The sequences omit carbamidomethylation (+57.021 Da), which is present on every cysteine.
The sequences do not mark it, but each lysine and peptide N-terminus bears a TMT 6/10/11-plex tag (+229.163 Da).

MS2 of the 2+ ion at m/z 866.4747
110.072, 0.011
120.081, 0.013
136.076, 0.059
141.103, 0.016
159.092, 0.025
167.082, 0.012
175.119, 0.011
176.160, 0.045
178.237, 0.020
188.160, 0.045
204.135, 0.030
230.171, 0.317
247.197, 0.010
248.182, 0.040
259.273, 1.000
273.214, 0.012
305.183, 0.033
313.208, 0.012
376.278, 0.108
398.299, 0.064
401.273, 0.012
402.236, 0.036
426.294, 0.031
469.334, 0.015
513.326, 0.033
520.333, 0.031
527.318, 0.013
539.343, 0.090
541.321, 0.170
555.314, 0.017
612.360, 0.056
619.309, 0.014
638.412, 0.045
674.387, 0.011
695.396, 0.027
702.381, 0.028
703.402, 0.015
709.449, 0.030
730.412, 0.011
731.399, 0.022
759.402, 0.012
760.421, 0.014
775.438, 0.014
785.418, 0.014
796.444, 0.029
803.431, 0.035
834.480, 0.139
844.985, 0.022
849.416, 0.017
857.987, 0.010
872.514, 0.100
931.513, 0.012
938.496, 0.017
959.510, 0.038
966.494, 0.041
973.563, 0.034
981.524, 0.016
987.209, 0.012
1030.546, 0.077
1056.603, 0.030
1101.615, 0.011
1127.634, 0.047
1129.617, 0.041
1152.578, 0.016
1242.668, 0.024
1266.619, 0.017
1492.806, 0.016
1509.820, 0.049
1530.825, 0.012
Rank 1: PVDAM(ox)TYAVYK
Certainty: very high
Chemical formula: C74[13C]8H128N14[15N]2O22S | Intensity explained: 46% | Bond coverage: 9 of 10 | From protein: Malate dehydrogenase (mdh, P49814) | Protein's organism: Bacillus subtilis | Measured neutral mass: 1730.935 Da | Residues whose order the peaks leave open: P1-V2
Assigned peaks: 230.17 -> whole tag, 541.32 -> b3, 834.48 -> parent-CH4SO++, 376.28 -> y1, 872.51 -> y5, 539.34 -> y2, 1030.55 -> b8-CH4SO, 398.30 -> a2, 136.08 -> immonium Y, 612.36 -> b4, 1127.63 -> y8-CH4SO, 638.41 -> y3, 1129.62 -> b9-CH4SO, 959.51 -> b7-CH4SO, 973.56 -> y6, 513.33 -> a3, 426.29 -> b2, 709.45 -> y4, 1056.60 -> y7-CH4SO, 796.44 -> b6-CH4SO, 695.40 -> b5-CH4SO, 1242.67 -> y9-CH4SO, 731.40 -> a5, 759.40 -> b5

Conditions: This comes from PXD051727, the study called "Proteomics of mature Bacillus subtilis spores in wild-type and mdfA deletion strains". The sample under study is from Bacillus subtilis PY79. Sample details: strain: PY79; material: mature spores; extract: high pH reversed-phase peptide fraction; fraction: 4. Proteolysis was carried out with trypsin. MS instrument: Orbitrap Fusion.